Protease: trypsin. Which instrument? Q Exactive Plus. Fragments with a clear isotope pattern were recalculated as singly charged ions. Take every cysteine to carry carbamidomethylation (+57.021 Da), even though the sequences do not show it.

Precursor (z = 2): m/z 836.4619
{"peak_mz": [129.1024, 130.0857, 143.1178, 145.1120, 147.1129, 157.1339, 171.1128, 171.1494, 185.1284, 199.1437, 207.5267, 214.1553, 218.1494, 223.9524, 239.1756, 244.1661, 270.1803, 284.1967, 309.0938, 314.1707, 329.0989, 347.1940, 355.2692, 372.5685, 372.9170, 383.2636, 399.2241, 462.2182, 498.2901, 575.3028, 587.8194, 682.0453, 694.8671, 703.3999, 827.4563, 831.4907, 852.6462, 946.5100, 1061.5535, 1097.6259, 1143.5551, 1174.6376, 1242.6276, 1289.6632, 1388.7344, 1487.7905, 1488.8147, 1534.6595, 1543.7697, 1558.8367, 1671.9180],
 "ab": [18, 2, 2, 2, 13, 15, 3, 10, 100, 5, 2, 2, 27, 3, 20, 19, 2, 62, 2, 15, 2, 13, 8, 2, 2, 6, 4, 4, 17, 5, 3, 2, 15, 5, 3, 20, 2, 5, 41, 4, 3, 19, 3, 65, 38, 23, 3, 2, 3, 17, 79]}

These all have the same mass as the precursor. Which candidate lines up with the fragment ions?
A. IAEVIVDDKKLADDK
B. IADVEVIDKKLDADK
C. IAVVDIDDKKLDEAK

Candidate C. Matched b and y fragment ions: 5 for A, 5 for B and 21 for C.

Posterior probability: 99%
Labelled peaks: 129.1024 = y1-H2O | 130.0857 = y1-NH3 | 143.1178 = internal AV-CO | 147.1129 = y1 | 157.1339 = a2 | 171.1128 = internal AV | 171.1494 = internal VV-CO | 185.1284 = b2 | 199.1437 = internal VV | 218.1494 = y2 | 270.1803 = internal AVV | 284.1967 = b3 | 314.1707 = internal VVD | 347.1940 = y3 | 355.2692 = a4 | 383.2636 = b4 | 462.2182 = y4 | 498.2901 = b5 | 575.3028 = y5 | 587.8194 = y10^2 | 694.8671 = y12^2 | 703.3999 = y6 | 827.4563 = parent-H2O^2 | 831.4907 = y7 | 946.5100 = y8 | 1061.5535 = y9 | 1097.6259 = b10 | 1174.6376 = y10 | 1289.6632 = y11 | 1388.7344 = y12 | 1487.7905 = y13 | 1558.8367 = y14 | 1671.9180 = parent